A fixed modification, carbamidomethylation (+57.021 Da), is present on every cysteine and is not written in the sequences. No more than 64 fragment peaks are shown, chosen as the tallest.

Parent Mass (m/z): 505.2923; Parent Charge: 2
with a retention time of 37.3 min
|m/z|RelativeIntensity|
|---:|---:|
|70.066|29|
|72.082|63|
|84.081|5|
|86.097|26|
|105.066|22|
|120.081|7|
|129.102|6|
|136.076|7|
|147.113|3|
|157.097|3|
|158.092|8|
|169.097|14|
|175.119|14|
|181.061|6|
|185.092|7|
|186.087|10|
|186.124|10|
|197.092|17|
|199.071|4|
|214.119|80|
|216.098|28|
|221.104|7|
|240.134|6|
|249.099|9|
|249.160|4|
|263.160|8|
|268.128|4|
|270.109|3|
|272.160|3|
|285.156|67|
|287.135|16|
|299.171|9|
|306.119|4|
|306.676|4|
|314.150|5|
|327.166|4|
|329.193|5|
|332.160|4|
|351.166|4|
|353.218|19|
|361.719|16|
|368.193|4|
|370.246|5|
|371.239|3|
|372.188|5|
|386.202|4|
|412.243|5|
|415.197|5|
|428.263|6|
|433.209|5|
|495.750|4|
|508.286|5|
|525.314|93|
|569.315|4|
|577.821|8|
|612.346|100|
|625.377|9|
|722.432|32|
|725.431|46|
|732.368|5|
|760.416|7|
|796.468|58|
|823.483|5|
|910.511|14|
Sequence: VNALSPGPVR
Posterior probability: 65%
Alternative assignments: VNAISPGPVR [35%]
Mass alone cannot separate the I and L versions.
Labelled peaks under the best match: 70.066 (imm P), 72.082 (imm V), 86.097 (imm L/I), 157.097 (SP-28 internal), 158.092 (y1-17), 175.119 (y1), 185.092 (SP internal), 186.087 (NA internal), 186.124 (a2), 197.092 (b2-17), 214.119 (b2), 263.160 (y5^2), 268.128 (b3-17), 272.160 (ALS internal), 285.156 (b3), 299.171 (NAL internal), 306.676 (y6^2), 371.239 (y3), 386.202 (NALS internal), 428.263 (y4), 508.286 (y5-17), 525.314 (y5), 612.346 (y6), 725.431 (y7), 796.468 (y8), 910.511 (y9)
Looks chimeric with: SQAAPSFTPPAKPGR/3 at m/z 504.60, with 216.098 (b2), 287.135 (b3), 329.193 (y3), 625.377 (y6), 722.432 (y7), 823.483 (y8)

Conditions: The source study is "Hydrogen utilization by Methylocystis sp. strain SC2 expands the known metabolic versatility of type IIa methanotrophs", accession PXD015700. Taxon: Methylocystis hydrogenophila. Conditions of this sample: strain: SC2; material: cells. Enzymatic digestion was performed using trypsin. The experiment used Q Exactive as its mass spectrometer.